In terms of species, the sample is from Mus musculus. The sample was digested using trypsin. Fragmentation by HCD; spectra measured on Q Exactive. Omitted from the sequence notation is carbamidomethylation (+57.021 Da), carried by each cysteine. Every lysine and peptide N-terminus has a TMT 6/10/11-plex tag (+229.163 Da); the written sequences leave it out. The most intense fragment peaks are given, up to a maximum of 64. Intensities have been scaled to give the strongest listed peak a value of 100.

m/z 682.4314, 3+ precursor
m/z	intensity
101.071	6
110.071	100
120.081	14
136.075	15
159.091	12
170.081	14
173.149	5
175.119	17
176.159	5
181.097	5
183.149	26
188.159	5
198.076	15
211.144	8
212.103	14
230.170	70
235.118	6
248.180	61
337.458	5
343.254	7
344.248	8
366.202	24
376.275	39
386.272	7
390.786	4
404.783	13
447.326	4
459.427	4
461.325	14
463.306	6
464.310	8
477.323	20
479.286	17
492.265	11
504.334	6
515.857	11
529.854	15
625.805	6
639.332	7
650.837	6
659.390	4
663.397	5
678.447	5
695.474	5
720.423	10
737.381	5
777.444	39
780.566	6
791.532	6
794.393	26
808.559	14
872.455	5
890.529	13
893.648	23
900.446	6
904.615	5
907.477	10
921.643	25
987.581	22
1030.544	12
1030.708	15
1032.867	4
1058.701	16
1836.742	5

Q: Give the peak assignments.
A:
| m/z | ion |
|---|---|
| 376.275 | y1 +K |
| 477.323 | y2 +T |
| 663.397 | y3 +W |
| 720.423 | y4 +G |
| 777.444 | y5 +G |
| 890.529 | y6 +L |
| 987.581 | y7 +P |
| 386.272 | b1 +R |
| 695.474 | b4 +PVL |
| 808.559 | b5 +L |
| 404.783 | b5^2 |
| 921.643 | b6 +L |
| 461.325 | b6^2 |
| 1058.701 | b7 +H |
| 529.854 | b7^2 |
| 678.447 | b4-17 |
| 791.532 | b5-17 |
| 904.615 | b6-17 |
| 780.566 | a5 |
| 893.648 | a6 |
| 1030.708 | a7 |
| 183.149 | internal-PL-28 |
| 211.144 | internal-PL |
| 235.118 | internal-HP |
| 110.071 | immonium H |
| 159.091 | immonium W |
| 230.170 | whole tag |

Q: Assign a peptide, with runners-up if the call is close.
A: RPVLLLHPLGGWTK, 99%

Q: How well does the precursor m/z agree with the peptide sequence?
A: Calculated m/z 682.4311 implies an error of +0.4 ppm.

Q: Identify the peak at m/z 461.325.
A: m/z 461.325 represents b6^2, namely the first 6 residues (RPVLLL), charge 2+.